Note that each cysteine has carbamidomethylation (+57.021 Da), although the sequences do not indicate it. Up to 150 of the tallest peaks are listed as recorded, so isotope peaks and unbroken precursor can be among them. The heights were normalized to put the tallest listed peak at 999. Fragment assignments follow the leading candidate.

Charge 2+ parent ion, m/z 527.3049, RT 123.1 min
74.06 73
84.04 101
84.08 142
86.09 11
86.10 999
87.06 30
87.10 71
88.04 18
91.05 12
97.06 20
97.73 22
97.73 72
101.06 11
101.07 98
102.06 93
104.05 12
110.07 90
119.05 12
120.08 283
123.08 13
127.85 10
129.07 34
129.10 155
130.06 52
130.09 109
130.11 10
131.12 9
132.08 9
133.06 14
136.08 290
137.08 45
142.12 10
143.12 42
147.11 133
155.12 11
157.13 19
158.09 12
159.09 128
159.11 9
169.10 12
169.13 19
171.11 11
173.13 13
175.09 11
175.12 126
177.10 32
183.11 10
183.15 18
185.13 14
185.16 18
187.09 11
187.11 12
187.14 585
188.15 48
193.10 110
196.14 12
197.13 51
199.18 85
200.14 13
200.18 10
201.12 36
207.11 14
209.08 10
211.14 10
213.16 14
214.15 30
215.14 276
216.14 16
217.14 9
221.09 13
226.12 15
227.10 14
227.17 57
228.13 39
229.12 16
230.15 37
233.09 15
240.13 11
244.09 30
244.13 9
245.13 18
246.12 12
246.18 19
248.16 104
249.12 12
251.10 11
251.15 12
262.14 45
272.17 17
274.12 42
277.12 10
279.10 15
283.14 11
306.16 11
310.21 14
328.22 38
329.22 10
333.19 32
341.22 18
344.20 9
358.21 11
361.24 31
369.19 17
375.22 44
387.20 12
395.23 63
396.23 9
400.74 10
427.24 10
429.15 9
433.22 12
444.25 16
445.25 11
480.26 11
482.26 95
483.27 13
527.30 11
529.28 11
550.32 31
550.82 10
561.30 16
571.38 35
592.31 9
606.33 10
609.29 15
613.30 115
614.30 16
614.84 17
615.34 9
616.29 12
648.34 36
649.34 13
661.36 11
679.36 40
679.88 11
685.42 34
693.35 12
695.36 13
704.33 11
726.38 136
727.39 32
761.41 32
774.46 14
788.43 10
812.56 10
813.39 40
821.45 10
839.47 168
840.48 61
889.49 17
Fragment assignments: a1 = 74.06, Imm-K-NH3 = 84.08, Imm-L/I = 86.10, Imm-L/I isotope = 87.10, Imm-M = 104.05, Imm-F = 120.08, y1-H2O = 129.10, y1-NH3 = 130.09, y1-H2O isotope = 130.11, y1 = 147.11, a2 = 187.14, a2 isotope = 188.15, b2-H2O = 197.13, internal LL-CO = 199.18, internal LL-CO isotope = 200.18, b2 = 215.14, b2 isotope = 216.14, internal LM-CO = 217.14, internal LL = 227.17, y2-H2O = 230.15, internal LM = 245.13, y2 = 248.16, internal FT = 249.12, b3-H2O = 310.21, b3 = 328.22, b3 isotope = 329.22, internal LLM = 358.21, y3 = 395.23, y3 isotope = 396.23, internal LLMS = 445.25, y4 = 482.26, y4 isotope = 483.27, prec++ = 527.30, y5 = 613.30, y5 isotope = 614.30, y6 = 726.38, y6 isotope = 727.39, y7-H2O = 821.45, y7 = 839.47, b8-H2O = 889.49
Suggested sequence: TLLLMSFTK
Confidence: 99%
Modified residues: none | Monoisotopic mass: 1052.5940 Da | Matched intensity: 58% | Protein's organism: Mus musculus | Residues whose order the peaks leave open: T1-L2

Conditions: Sample: Mus musculus. Recorded for this sample: material: whole brain; genotype: microglia-specific Grb2 knockout (Cx3cr1-Cre Grb2 fl/fl); health: hydrocephalus. Digestion protease: trypsin. These are HCD spectra acquired on Q Exactive Plus.